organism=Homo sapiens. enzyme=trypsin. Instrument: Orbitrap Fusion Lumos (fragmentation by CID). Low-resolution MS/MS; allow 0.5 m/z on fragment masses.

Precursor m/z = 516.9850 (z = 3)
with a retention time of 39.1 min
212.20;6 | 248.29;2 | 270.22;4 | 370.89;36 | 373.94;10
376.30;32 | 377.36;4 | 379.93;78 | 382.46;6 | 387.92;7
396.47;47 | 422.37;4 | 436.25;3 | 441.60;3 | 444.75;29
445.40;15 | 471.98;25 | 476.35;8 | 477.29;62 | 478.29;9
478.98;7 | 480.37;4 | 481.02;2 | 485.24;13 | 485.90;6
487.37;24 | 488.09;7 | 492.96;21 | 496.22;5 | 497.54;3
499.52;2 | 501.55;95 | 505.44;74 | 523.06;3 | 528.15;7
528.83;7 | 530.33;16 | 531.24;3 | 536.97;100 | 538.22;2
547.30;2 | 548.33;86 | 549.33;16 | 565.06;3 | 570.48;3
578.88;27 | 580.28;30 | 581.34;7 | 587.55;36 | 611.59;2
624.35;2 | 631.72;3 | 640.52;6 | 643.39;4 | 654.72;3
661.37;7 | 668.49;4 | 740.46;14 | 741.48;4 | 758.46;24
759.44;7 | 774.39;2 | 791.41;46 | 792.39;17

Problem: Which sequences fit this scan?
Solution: LRPVNPNPLATK(tmt)
Confidence: secure

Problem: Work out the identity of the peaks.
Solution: 376.30 is y1, 477.29 is y2, 548.33 is y3, 661.37 is y4, 758.46 is y5, 379.93 is y5²⁺, 485.24 is y7²⁺, 640.52 is y10²⁺, 270.22 is b2, 580.28 is b5, 791.41 is b7, 396.47 is b7²⁺, 444.75 is b8²⁺, 501.55 is b9²⁺, 536.97 is b10²⁺, 587.55 is b11²⁺, 530.33 is y3-H2O, 643.39 is y4-H2O, 740.46 is y5-H2O, 476.35 is y7-H2O²⁺, 377.36 is y1 isotope, 478.29 is y2 isotope, 531.24 is y3-H2O isotope, 549.33 is y3 isotope, 581.34 is b5 isotope, 759.44 is y5 isotope, 792.39 is b7 isotope

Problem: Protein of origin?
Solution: RNA-binding protein FXR2 (FXR2, P51116), residues 122 to 133.

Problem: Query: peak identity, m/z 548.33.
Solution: The peak at m/z 548.33 is the ion y3, which here means the last 3 residues (ATK), charge 1+.

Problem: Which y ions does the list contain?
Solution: y1, y2, y3, y4, y5, y7 and y10.